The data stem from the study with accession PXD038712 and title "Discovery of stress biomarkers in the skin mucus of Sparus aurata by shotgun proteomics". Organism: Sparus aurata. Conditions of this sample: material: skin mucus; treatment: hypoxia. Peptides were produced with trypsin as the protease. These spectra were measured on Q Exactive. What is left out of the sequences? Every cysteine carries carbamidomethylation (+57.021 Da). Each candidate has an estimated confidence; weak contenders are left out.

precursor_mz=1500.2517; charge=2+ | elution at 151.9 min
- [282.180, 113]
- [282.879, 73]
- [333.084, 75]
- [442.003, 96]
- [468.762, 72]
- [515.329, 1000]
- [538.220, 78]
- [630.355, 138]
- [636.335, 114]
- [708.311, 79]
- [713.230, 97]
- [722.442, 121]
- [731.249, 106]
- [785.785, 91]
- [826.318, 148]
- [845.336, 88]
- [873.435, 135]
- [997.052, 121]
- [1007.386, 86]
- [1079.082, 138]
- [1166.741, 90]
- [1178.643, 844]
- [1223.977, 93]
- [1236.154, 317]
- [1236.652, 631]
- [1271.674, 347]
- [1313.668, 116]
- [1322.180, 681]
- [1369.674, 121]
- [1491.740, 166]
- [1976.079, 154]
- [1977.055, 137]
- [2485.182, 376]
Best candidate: [Acetyl]-AGADGDDSLYPIAVLIDELRNEDVQLR 90%
Modifications: acetylation on the N-terminus
Monoisotopic mass: 2998.4884 Da
Bond coverage: 9 of 26
Protein's organism: Sparus aurata
Peak labels:
- [282.180, 113] "internal PIA"
- [282.879, 73] "?"
- [333.084, 75] "?"
- [442.003, 96] "?"
- [468.762, 72] "?"
- [515.329, 1000] "y4+"
- [538.220, 78] "?"
- [630.355, 138] "y5+"
- [636.335, 114] "?"
- [708.311, 79] "?"
- [713.230, 97] "b8-H2O+"
- [722.442, 121] "?"
- [731.249, 106] "b8+"
- [785.785, 91] "?"
- [826.318, 148] "b9-H2O+"
- [845.336, 88] "?"
- [873.435, 135] "y7+"
- [997.052, 121] "y17++"
- [1007.386, 86] "b10+"
- [1079.082, 138] "?"
- [1166.741, 90] "?"
- [1178.643, 844] "y20++"
- [1223.977, 93] "?"
- [1236.154, 317] "y21++"
- [1236.652, 631] "y21++ isotope"
- [1271.674, 347] "y10+"
- [1313.668, 116] "y23-NH3++"
- [1322.180, 681] "y23++"
- [1369.674, 121] "y11-NH3+"
- [1491.740, 166] "precursor-NH3++"
- [1976.079, 154] "y17-NH3+"
- [1977.055, 137] "?"
- [2485.182, 376] "b23+"